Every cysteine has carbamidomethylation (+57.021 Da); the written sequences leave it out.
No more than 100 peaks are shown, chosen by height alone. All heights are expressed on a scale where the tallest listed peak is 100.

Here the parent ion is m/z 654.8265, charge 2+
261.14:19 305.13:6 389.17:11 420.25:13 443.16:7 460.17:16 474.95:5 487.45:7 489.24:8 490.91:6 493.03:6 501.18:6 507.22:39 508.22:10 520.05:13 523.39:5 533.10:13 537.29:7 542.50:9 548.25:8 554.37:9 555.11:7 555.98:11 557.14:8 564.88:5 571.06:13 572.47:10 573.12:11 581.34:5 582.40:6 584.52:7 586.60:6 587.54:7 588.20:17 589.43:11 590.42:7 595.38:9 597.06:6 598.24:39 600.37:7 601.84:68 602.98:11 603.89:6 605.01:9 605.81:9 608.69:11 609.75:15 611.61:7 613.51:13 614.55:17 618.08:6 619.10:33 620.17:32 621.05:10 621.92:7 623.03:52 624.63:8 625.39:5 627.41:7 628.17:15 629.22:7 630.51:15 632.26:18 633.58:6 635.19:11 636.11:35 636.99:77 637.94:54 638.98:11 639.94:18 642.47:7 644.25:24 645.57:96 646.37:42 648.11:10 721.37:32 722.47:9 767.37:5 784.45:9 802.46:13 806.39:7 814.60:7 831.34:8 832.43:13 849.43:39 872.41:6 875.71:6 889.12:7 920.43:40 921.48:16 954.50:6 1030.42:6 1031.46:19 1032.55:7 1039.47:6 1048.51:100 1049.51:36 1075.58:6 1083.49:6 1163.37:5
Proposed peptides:
1) IM[Oxidation]QAQTLSDASK: confident
Modifications: oxidation on M2 | Calculated mass: 1307.6391 Da | Precursor mass error: -0.5 ppm | Bond coverage: 9 of 11 | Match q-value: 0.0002 | Measured neutral mass: 1307.638 Da | Order taken from the database: T6-L7, S11-K12
Assigned peaks:
y3 305.13
y4 420.25
y5 507.22
y7 721.37
y8 849.43
y9 920.43
y10 1048.51
y11++ 598.24
b2 261.14
b3 389.17
b4 460.17
b5 588.20
b7 802.46
b10 1075.58
y5-H2O 489.24
y10-H2O 1030.42
y10-NH3 1031.46
b4-NH3 443.16
b7-H2O 784.45
b8-NH3 872.41
parent-H2O++ 645.57
y5 13C 508.22
y7 13C 722.47
y9 13C 921.48
y10-NH3 13C 1032.55
y10 13C 1049.51

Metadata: Digestion enzyme: trypsin. Precursors were fragmented using CID. Fragment masses are of low resolution, good to about 0.5 m/z.